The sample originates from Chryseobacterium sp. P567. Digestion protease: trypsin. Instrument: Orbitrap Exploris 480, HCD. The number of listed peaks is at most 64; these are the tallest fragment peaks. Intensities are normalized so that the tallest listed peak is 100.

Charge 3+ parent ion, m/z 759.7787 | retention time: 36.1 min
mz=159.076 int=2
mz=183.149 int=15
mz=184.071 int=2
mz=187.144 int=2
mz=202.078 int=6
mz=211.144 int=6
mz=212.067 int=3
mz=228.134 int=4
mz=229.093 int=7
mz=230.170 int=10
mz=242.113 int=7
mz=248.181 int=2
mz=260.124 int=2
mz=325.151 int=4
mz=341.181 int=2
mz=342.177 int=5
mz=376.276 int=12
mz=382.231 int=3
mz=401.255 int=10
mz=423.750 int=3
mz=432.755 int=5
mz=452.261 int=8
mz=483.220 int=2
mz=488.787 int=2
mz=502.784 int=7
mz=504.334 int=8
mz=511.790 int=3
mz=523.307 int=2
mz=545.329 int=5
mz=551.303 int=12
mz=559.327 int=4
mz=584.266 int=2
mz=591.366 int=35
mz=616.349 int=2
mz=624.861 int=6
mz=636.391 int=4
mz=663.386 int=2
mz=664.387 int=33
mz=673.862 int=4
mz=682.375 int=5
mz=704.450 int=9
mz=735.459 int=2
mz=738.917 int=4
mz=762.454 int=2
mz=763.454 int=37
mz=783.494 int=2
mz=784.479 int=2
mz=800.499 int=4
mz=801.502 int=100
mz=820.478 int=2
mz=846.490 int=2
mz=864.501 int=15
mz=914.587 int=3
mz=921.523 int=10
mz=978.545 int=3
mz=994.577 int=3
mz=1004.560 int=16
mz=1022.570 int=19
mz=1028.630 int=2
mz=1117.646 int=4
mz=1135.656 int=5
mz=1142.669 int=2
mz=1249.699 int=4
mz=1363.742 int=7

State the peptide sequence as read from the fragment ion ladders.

Precursor m/z = 759.7787, charge = 3+, neutral mass = 2276.314 Da.

y series, reading in from the C-terminus, initial value water plus a proton (19.018):
y1 376.276: +357.258 = K(+229.16)
y2 504.334: +128.058 = Q
y3 591.366: +87.032 = S
y4 704.450: +113.084 = L/I
y5 801.502: +97.052 = P
y6 914.587: +113.085 = L/I
y7 1028.630: +114.043 = N
y8 1142.669: +114.039 = N
Gap between the last y ion and the whole peptide (MH+): 1134.65 = residues left unassigned

The b ladder begins at 1.007 (a proton) and is read from the N-terminus:
b 551.303: +550.296 = residues left unassigned
b 664.387: +113.084 = L/I
b 763.454: +99.067 = V
b 864.501: +101.047 = T
b 921.523: +57.022 = G
b 1022.570: +101.047 = T
b 1135.656: +113.086 = L/I
b 1249.699: +114.043 = N
b 1363.742: +114.043 = N

Sequence with mass gaps: [550.296]LVTGTLNNLPLSQK[+229.1629]. Read L as L or I.

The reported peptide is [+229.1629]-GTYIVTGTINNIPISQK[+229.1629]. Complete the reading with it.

[+229.1629]-GTY accounts for the 550.296 gap (calc. 550.295).
Whole peptide: calculated 2276.315 Da, measured 2276.314.

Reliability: confident
Peaks accounted for: y(1) = 376.276, y(2) = 504.334, y(3) = 591.366, y(4) = 704.450, y(5) = 801.502, y(5)(2+) = 401.255, y(6) = 914.587, y(7) = 1028.630, y(8) = 1142.669, b(3) = 551.303, b(4) = 664.387, b(5) = 763.454, b(6) = 864.501, b(7) = 921.523, b(8) = 1022.570, b(9) = 1135.656, b(10) = 1249.699, b(11) = 1363.742, y(5)-18 = 783.494, y(5)-17 = 784.479, b(6)-18 = 846.490, b(8)-18 = 1004.560, b(9)-18 = 1117.646, a(3) = 523.307, a(4) = 636.391, a(5) = 735.459, a(8) = 994.577, internal-TG = 159.076, internal-IP-28 = 183.149, internal-IP = 211.144, internal-IN = 228.134, internal-NN = 229.093, internal-TGT-18 = 242.113, internal-TGT = 260.124, internal-INN = 342.177, whole tag = 230.170